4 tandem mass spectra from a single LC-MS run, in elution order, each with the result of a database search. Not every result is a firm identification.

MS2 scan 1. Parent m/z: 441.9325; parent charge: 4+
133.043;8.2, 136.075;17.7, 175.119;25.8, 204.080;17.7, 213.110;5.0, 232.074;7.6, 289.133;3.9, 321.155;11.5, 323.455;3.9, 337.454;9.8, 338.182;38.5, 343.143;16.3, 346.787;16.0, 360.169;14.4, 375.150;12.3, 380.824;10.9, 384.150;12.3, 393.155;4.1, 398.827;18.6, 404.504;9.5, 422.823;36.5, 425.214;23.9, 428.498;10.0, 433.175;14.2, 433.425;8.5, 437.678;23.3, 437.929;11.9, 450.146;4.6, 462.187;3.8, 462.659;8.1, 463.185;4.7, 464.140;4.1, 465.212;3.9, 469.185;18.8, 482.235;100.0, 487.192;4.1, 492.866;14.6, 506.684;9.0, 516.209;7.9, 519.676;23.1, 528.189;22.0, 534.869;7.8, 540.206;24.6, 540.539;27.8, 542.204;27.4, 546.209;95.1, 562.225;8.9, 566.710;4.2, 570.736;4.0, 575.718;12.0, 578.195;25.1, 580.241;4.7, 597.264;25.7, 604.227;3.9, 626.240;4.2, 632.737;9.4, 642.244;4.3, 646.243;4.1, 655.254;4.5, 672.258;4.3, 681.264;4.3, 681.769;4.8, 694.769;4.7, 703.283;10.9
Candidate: none found

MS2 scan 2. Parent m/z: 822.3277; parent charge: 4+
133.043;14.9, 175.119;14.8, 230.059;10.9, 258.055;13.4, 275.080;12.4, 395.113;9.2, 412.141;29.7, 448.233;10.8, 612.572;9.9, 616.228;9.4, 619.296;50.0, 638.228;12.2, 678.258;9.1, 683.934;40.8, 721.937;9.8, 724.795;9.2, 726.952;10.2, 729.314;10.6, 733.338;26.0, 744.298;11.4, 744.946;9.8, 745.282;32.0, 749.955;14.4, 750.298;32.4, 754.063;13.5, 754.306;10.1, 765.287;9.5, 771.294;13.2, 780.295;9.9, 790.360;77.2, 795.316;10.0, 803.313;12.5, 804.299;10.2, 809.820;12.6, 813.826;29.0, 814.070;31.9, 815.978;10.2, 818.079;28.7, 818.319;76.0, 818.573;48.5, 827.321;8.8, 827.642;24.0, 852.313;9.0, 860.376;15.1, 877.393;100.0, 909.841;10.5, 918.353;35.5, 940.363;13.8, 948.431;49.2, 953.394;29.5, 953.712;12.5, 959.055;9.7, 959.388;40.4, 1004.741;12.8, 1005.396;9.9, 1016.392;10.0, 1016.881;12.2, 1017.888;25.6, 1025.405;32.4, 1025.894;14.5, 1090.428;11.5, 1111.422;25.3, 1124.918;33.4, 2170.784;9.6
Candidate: C[Carbamidomethyl]NHGFILSHNNDC[Carbamidomethyl]IDVDEC[Carbamidomethyl]ASGNGNLC[Carbamidomethyl]R plus a potassium ion in place of a proton (+37.956 Da), site not determined - 0.90
Annotated peaks:
133.043;14.9 = a1, 175.119;14.8 = y1, 230.059;10.9 = unassigned, 258.055;13.4 = b2-NH3, 275.080;12.4 = b2, 395.113;9.2 = b3-NH3, 412.141;29.7 = b3, 448.233;10.8 = y3, 612.572;9.9 = b15 3+, 616.228;9.4 = b5, 619.296;50.0 = y5, 638.228;12.2 = unassigned, 678.258;9.1 = unassigned, 683.934;40.8 = b17 3+, 721.937;9.8 = unassigned, 724.795;9.2 = unassigned, 726.952;10.2 = b18 3+, 729.314;10.6 = b6, 733.338;26.0 = y6, 744.298;11.4 = unassigned, 744.946;9.8 = unassigned, 745.282;32.0 = unassigned, 749.955;14.4 = unassigned, 750.298;32.4 = unassigned, 754.063;13.5 = unassigned, 754.306;10.1 = unassigned, 765.287;9.5 = unassigned, 771.294;13.2 = unassigned, 780.295;9.9 = b19 3+, 790.360;77.2 = y7, 795.316;10.0 = unassigned, 803.313;12.5 = unassigned, 804.299;10.2 = b13 2+, 809.820;12.6 = unassigned, 813.826;29.0 = unassigned, 814.070;31.9 = unassigned, 815.978;10.2 = unassigned, 818.079;28.7 = p-NH3 4+, 818.319;76.0 = unassigned, 818.573;48.5 = unassigned, 827.321;8.8 = unassigned, 827.642;24.0 = unassigned, 852.313;9.0 = unassigned, 860.376;15.1 = y8-NH3, 877.393;100.0 = y8, 909.841;10.5 = b15-NH3 2+, 918.353;35.5 = b15 2+, 940.363;13.8 = unassigned, 948.431;49.2 = y9, 953.394;29.5 = unassigned, 953.712;12.5 = unassigned, 959.055;9.7 = y25 3+, 959.388;40.4 = unassigned, 1004.741;12.8 = y26 3+, 1005.396;9.9 = unassigned, 1016.392;10.0 = b17-H2O 2+, 1016.881;12.2 = b17-NH3 2+, 1017.888;25.6 = unassigned, 1025.405;32.4 = b17 2+, 1025.894;14.5 = unassigned, 1090.428;11.5 = unassigned, 1111.422;25.3 = unassigned, 1124.918;33.4 = unassigned, 2170.784;9.6 = unassigned

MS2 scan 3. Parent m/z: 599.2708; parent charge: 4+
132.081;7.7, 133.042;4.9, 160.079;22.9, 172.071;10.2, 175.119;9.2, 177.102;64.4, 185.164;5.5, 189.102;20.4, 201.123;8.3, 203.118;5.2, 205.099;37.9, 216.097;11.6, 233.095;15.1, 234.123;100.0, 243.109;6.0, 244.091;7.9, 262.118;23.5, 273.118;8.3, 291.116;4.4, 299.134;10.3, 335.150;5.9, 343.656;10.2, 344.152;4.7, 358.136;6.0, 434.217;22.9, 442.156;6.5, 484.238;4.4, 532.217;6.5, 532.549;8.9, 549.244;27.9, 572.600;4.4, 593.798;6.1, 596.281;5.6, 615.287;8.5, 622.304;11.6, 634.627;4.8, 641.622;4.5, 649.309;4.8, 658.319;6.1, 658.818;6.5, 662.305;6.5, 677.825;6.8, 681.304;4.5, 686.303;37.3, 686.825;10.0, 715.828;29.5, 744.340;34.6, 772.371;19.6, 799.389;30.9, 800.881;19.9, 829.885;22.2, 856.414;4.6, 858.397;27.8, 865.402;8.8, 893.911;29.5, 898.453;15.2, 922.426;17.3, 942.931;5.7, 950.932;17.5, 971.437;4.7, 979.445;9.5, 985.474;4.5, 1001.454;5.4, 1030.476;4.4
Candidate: [Carbamidomethyl]-GFMTNGADIDEC[Carbamidomethyl]KVIHDVC[Carbamidomethyl]R - 0.30; GFMTNGADIDEC[Carbamidomethyl]K[Carbamidomethyl]VIHDVC[Carbamidomethyl]R - 0.25; GFM[Carbamidomethyl]TNGADIDEC[Carbamidomethyl]KVIHDVC[Carbamidomethyl]R - 0.10; anything else - 0.35
The site of the modification is ambiguous.
Annotated peaks (first sequence):
132.081;7.7 = unassigned, 133.042;4.9 = immonium C(cam), 160.079;22.9 = unassigned, 172.071;10.2 = internal-NG, 175.119;9.2 = y1, 177.102;64.4 = unassigned, 185.164;5.5 = unassigned, 189.102;20.4 = unassigned, 201.123;8.3 = unassigned, 203.118;5.2 = unassigned, 205.099;37.9 = internal-MT-CO, 216.097;11.6 = internal-TN, 233.095;15.1 = internal-MT, 234.123;100.0 = a2, 243.109;6.0 = internal-NGA, 244.091;7.9 = internal-GAD, 262.118;23.5 = b2, 273.118;8.3 = internal-TNG, 291.116;4.4 = unassigned, 299.134;10.3 = unassigned, 335.150;5.9 = y2, 343.656;10.2 = y5 2+, 344.152;4.7 = unassigned, 358.136;6.0 = internal-NGAD, 434.217;22.9 = y3, 442.156;6.5 = unassigned, 484.238;4.4 = unassigned, 532.217;6.5 = y4-NH3, 532.549;8.9 = unassigned, 549.244;27.9 = y4, 572.600;4.4 = unassigned, 593.798;6.1 = y9 2+, 596.281;5.6 = y15 3+, 615.287;8.5 = unassigned, 622.304;11.6 = unassigned, 634.627;4.8 = unassigned, 641.622;4.5 = unassigned, 649.309;4.8 = y10-H2O 2+, 658.319;6.1 = y10 2+, 658.818;6.5 = y10 2+ 13C, 662.305;6.5 = unassigned, 677.825;6.8 = unassigned, 681.304;4.5 = unassigned, 686.303;37.3 = y5, 686.825;10.0 = unassigned, 715.828;29.5 = y11 2+, 744.340;34.6 = unassigned, 772.371;19.6 = y12 2+, 799.389;30.9 = y6, 800.881;19.9 = unassigned, 829.885;22.2 = y13 2+, 856.414;4.6 = unassigned, 858.397;27.8 = unassigned, 865.402;8.8 = y14 2+, 893.911;29.5 = y15 2+, 898.453;15.2 = y7, 922.426;17.3 = unassigned, 942.931;5.7 = unassigned, 950.932;17.5 = y16 2+, 971.437;4.7 = unassigned, 979.445;9.5 = unassigned, 985.474;4.5 = unassigned, 1001.454;5.4 = y17 2+, 1030.476;4.4 = unassigned

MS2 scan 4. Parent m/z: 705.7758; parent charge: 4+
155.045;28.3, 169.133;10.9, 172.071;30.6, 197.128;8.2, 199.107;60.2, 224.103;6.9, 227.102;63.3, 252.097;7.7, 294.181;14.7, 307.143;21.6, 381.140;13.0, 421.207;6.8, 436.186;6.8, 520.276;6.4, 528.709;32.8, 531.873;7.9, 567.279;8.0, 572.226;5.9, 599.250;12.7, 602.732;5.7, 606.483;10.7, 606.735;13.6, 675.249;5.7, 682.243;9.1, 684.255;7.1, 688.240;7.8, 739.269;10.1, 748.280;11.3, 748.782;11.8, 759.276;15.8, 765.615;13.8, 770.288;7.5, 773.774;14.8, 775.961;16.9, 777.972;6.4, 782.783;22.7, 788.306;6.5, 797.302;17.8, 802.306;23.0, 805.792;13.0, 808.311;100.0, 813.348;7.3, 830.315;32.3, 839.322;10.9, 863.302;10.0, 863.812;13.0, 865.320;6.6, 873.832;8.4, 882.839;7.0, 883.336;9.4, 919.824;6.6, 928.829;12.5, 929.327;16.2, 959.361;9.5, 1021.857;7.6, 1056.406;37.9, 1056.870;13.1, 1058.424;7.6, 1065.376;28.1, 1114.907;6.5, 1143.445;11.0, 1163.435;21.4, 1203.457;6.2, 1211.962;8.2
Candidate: GNPEPPVSGEMDDNSLSPEAC[Carbamidomethyl]YEC[Carbamidomethyl]K with a potassium ion in place of a proton (+37.956 Da); the site is not settled - 0.90
Annotated peaks:
155.045;28.3 = b2-NH3, 169.133;10.9 = unassigned, 172.071;30.6 = b2, 197.128;8.2 = unassigned, 199.107;60.2 = unassigned, 224.103;6.9 = unassigned, 227.102;63.3 = unassigned, 252.097;7.7 = b3-NH3, 294.181;14.7 = internal-PPV, 307.143;21.6 = y2, 381.140;13.0 = b4-NH3, 421.207;6.8 = internal-PEPP, 436.186;6.8 = y3, 520.276;6.4 = internal-PEPPV, 528.709;32.8 = y8 2+, 531.873;7.9 = unassigned, 567.279;8.0 = internal-PPVSGE, 572.226;5.9 = y9 2+, 599.250;12.7 = y4, 602.732;5.7 = unassigned, 606.483;10.7 = unassigned, 606.735;13.6 = unassigned, 675.249;5.7 = unassigned, 682.243;9.1 = unassigned, 684.255;7.1 = unassigned, 688.240;7.8 = unassigned, 739.269;10.1 = unassigned, 748.280;11.3 = unassigned, 748.782;11.8 = unassigned, 759.276;15.8 = y5, 765.615;13.8 = unassigned, 770.288;7.5 = unassigned, 773.774;14.8 = unassigned, 775.961;16.9 = unassigned, 777.972;6.4 = unassigned, 782.783;22.7 = unassigned, 788.306;6.5 = unassigned, 797.302;17.8 = unassigned, 802.306;23.0 = unassigned, 805.792;13.0 = y13 2+, 808.311;100.0 = unassigned, 813.348;7.3 = unassigned, 830.315;32.3 = y6, 839.322;10.9 = unassigned, 863.302;10.0 = y14 2+, 863.812;13.0 = y14 2+ 13C, 865.320;6.6 = unassigned, 873.832;8.4 = unassigned, 882.839;7.0 = unassigned, 883.336;9.4 = unassigned, 919.824;6.6 = y15-H2O 2+, 928.829;12.5 = y15 2+, 929.327;16.2 = y15 2+ 13C, 959.361;9.5 = y7, 1021.857;7.6 = y17 2+, 1056.406;37.9 = y8, 1056.870;13.1 = y18-NH3 2+, 1058.424;7.6 = unassigned, 1065.376;28.1 = y18 2+, 1114.907;6.5 = y19 2+, 1143.445;11.0 = y9, 1163.435;21.4 = y20 2+, 1203.457;6.2 = y21-NH3 2+, 1211.962;8.2 = y21 2+

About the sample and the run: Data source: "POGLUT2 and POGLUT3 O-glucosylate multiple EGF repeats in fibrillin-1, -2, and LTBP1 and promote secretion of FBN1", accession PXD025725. The analysed material came from Homo sapiens. Experimental condition: strain: HEK293T; material: recombinant protein purified from conditioned medium; genotype: POGLUT2 and POGLUT3 double knockout; protein: FBN1 C-terminal fragment. Cleavage enzyme: trypsin. The instrument in this experiment was Q Exactive; ions were fragmented by HCD.